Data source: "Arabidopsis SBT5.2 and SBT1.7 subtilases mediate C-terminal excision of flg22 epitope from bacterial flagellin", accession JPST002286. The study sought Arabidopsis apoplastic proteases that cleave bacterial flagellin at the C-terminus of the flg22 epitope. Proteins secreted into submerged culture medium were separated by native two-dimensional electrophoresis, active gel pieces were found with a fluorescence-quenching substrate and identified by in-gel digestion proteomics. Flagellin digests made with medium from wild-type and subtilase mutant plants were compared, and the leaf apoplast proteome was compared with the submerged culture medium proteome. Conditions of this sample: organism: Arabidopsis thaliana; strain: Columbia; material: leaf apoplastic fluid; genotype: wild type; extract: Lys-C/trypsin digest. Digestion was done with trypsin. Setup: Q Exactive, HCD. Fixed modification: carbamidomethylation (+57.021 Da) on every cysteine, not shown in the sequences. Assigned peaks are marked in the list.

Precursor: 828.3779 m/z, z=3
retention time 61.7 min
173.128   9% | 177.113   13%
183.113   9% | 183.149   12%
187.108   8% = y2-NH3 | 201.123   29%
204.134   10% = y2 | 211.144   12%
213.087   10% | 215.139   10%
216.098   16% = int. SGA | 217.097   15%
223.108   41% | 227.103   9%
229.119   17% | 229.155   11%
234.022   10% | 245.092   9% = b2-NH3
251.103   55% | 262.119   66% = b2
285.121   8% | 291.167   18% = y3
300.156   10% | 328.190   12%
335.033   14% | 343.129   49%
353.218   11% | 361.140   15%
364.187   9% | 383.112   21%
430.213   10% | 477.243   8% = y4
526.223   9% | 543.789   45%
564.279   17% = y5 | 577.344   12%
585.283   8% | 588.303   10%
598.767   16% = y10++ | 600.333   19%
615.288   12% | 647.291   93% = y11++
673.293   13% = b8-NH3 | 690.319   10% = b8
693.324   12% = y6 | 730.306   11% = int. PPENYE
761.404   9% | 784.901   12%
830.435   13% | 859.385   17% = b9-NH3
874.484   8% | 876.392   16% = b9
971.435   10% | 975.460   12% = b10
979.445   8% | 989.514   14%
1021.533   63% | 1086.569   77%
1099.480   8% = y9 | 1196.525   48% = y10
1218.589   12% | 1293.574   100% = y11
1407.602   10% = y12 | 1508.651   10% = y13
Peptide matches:
1) FNVGGSGAWVTNPPENYESWSGK - high
Modified residues: none
Elemental formula: C112H155N29O36
Calculated mass: 2482.1190 Da
Precursor error: -2.8 ppm
Backbone bonds with an ion: 13 of 22
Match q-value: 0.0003
Measured neutral mass: 2482.112 Da
Order not fixed by the main ion series: F1-N2, V3-A8, E15-Y17, G22-K23